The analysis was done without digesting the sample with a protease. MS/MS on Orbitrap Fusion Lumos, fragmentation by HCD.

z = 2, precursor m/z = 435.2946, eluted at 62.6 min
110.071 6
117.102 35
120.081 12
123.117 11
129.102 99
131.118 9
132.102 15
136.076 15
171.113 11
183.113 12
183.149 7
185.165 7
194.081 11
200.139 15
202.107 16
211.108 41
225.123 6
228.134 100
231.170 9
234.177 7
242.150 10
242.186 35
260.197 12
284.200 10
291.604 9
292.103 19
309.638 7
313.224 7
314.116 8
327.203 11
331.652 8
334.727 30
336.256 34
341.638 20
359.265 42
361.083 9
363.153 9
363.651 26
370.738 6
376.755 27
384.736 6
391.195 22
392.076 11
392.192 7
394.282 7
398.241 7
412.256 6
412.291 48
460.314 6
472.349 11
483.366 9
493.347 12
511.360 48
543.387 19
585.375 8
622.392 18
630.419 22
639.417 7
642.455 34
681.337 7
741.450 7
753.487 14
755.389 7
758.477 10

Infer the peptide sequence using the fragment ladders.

Precursor: m/z 435.2946; charge: 2+; neutral mass: 868.575 Da.

y series from the C-terminal end, starting value H2O + H+ (19.018):
y1 132.102: +113.084 = L/I
y2 231.170: +99.068 = V
y3 359.265: +128.095 = K
y4 472.349: +113.084 = L/I
y5 543.387: +71.038 = A
y6 642.455: +99.068 = V
The gap from the last y ion to the whole peptide (MH+) is 227.13, which corresponds to a gap that fits A + R, or L/I + N, or Q + V (order open)

b ladder, starting at 1.007 for a proton, read from the N-terminus:
b2 228.134: +227.127 = a gap that fits A + R, or L/I + N, or Q + V (order open)
b3 327.203: +99.069 = V
b4 398.241: +71.038 = A
b6 639.417: +241.176 = a gap that fits K + L/I (order open)
MH+ minus water minus the last b ion: 212.15 = a gap that fits L/I + V (order open)

These steps get as far as (227.127 Da)VALKVL, leaving the gaps open. Each L may be isoleucine.

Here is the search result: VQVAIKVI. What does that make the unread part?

The gap of 227.127 is VQ, calculated 227.127.
Whole peptide: calculated 868.575 Da, measured 868.575.

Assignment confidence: very high
Identified fragments: y1 +I at 132.102, y2 +V at 231.170, y3 +K at 359.265, y4 +I at 472.349, y5 +A at 543.387, y6 +V at 642.455, b2 +VQ at 228.134, b3 +V at 327.203, b4 +A at 398.241, b6 +IK at 639.417, y7-NH3 at 753.487, b2-NH3 at 211.108, b6-NH3 at 622.392, a2 at 200.139, internal AIK at 313.224, internal QVAI at 412.256, internal VAIK at 412.291